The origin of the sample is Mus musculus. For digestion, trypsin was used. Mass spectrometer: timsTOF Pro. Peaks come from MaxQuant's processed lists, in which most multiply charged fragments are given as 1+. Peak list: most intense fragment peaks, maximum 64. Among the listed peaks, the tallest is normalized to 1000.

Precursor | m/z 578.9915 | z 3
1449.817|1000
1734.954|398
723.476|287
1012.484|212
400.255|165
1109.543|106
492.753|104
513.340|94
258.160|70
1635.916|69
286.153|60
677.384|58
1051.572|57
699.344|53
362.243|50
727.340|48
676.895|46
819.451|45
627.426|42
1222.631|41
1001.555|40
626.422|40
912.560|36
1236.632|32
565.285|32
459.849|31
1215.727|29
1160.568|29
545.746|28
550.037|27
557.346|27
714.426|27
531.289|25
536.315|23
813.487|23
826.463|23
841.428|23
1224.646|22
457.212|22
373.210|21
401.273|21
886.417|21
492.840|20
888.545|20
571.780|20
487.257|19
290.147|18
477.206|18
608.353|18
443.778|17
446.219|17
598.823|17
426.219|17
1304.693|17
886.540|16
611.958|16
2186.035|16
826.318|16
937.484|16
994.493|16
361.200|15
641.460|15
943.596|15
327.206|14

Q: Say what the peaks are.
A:
| m/z | ion |
|---|---|
| 400.26 | y4 |
| 513.34 | y5 |
| 626.42 | y6 |
| 723.48 | y7 |
| 362.24 | y7 2+ |
| 886.54 | y8 |
| 443.78 | y8 2+ |
| 1001.56 | y9 |
| 608.35 | y10 2+ |
| 676.90 | y11 2+ |
| 1449.82 | y12 |
| 1635.92 | y13 |
| 286.15 | b2 |
| 1012.48 | b7 |
| 1109.54 | b8 |
| 1222.63 | b9 |
| 994.49 | b7-H2O |
| 258.16 | a2 |
| 1734.95 | p |
| 727.34 | internal PHK[hydroxyisobutyryl]DY |

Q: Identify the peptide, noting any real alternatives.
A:
1. VWPHK[hydroxyisobutyryl]DYPLIPVGK: 90%

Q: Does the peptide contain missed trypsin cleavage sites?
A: Count: 0.

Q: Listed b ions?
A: b2, b7, b8 and b9.

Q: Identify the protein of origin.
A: Catalase (Cat, P24270), residues 302 to 315.